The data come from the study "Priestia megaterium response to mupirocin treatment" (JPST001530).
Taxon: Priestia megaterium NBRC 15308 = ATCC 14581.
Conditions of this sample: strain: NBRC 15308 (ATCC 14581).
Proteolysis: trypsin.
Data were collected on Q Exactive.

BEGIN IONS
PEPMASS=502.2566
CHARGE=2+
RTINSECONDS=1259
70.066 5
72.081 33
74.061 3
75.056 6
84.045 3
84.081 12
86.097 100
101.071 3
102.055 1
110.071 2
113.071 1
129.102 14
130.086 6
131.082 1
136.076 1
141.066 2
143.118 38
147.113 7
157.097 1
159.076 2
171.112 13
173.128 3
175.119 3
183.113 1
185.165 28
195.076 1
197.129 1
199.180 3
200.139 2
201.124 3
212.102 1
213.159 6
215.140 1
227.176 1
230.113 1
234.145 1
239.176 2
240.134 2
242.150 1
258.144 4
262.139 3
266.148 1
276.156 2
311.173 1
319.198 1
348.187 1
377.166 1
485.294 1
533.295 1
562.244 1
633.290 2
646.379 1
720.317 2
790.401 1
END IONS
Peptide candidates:
1. GIISAANDDK (confidence 99%)
PTMs: none | Chemical formula: C41H70N12O17 | Calculated mass: 1002.4982 Da | Share of listed intensity explained: 64% | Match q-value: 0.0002 | Source protein: Pseudouridine synthase (rluB, A0A0B6AHG8) | Residues: 70-79 | Stretches of unproven order: G1-I2, A6-N7
Annotation: y1 147.113, y2 262.139, y3 377.166, y5 562.244, y6 633.290, y7 720.317, b2 171.112, y1-H2O 129.102, y1-NH3 130.086, a2 143.118, internal-SA-CO 131.082, internal-SA-H2O 141.066, internal-SA 159.076, internal-IS-CO 173.128, internal-IS-H2O 183.113, internal-II-CO 199.180, internal-IS 201.124, internal-SAA-H2O 212.102, internal-II 227.176, internal-SAA 230.113, imm(K-NH3) 84.081, imm(L/I) 86.097